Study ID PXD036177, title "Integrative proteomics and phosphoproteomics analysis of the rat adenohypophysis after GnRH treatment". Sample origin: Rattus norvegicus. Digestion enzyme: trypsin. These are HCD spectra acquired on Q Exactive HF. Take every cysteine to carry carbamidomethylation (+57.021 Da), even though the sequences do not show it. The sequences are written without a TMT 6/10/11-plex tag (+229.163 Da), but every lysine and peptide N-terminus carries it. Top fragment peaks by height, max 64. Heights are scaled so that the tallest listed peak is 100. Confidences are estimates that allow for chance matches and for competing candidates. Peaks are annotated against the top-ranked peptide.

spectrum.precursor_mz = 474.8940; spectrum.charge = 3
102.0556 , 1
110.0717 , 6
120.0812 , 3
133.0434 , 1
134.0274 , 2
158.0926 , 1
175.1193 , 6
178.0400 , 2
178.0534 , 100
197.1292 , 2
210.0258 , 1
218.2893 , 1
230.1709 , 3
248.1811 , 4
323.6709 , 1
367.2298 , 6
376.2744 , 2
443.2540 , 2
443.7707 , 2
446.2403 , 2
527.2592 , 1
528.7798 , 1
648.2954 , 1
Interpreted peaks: 175.1193 [y1]; 110.0717 [imm. H]; 367.2298 [b1]; 230.1709 [whole tag]; 120.0812 [imm. F]; 446.2403 [y4]; 648.2954 [y6]; 133.0434 [imm. C(cam)]; 158.0926 [y1-NH3]; 527.2592 [b2]; 102.0556 [imm. E]
Peptide candidates:
- HCFTSN(+0.98)EAAR [highly likely, 85%]
PTMs: deamidation on N6
Chemical formula: C56[13C]4H92N17[15N]O20S
Intensity explained: 20%